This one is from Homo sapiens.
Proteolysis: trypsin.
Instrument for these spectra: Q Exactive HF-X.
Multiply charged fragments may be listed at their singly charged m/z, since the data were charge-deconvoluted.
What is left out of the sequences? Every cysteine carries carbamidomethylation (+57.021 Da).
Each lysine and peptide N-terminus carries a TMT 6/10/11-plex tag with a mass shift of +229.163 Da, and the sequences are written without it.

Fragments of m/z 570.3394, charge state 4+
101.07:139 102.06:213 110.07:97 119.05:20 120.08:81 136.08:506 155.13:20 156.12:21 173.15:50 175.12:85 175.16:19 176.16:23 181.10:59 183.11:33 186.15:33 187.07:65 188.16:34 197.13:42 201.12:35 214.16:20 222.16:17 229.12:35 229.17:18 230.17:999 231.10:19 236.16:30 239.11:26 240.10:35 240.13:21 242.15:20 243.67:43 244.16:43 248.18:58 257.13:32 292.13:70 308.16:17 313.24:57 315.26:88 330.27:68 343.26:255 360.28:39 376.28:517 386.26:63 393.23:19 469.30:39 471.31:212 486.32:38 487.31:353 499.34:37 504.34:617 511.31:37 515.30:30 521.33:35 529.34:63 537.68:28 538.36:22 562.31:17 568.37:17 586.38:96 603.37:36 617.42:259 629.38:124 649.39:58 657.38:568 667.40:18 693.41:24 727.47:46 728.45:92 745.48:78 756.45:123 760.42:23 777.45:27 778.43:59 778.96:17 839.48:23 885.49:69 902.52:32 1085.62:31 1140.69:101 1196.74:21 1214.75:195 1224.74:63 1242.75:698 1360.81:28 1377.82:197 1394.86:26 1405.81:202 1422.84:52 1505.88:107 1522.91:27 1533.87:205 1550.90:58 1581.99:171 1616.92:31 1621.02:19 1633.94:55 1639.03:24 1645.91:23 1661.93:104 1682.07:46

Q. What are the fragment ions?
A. 101.07 = imm Q, 102.06 = imm E, 136.08 = imm Y, 187.07 = int(GE), 201.12 = int(EV-CO), 214.16 = int(QL-CO), 229.12 = int(EV), 230.17 = whole tag, 242.15 = int(QL), 244.16 = y2-NH3²⁺, 257.13 = int(QQ), 292.13 = int(YQ), 315.26 = a1, 343.26 = b1, 376.28 = y1, 471.31 = b2, 486.32 = y2-H2O, 487.31 = y2-NH3, 504.34 = y2, 511.31 = b3-NH3, 521.33 = int(KY), 568.37 = int(VEK-H2O), 586.38 = int(VEK), 617.42 = y3, 629.38 = a4, 649.39 = int(KYQ), 657.38 = b4, 727.47 = y4-H2O, 728.45 = y4-NH3, 745.48 = y4, 756.45 = b5, 778.43 = int(EKYQ), 885.49 = b6, 1214.75 = a7, 1224.74 = b7-H2O, 1242.75 = b7, 1377.82 = a8, 1405.81 = b8, 1505.88 = y8-NH3, 1522.91 = y8, 1533.87 = b9, 1633.94 = a10, 1661.93 = b10

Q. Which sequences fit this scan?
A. LQGEVEKYQQLQK
P(correct): 0.99

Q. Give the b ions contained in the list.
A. b1, b2, b4, b5, b6, b7, b8, b9 and b10.

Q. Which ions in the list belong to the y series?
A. y1, y2, y3, y4 and y8.

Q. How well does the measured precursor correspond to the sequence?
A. Referenced to the computed m/z of 570.3398, the error is -0.7 ppm.

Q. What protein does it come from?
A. Prefoldin subunit 6 (PFDN6, O15212), residues 9 to 21.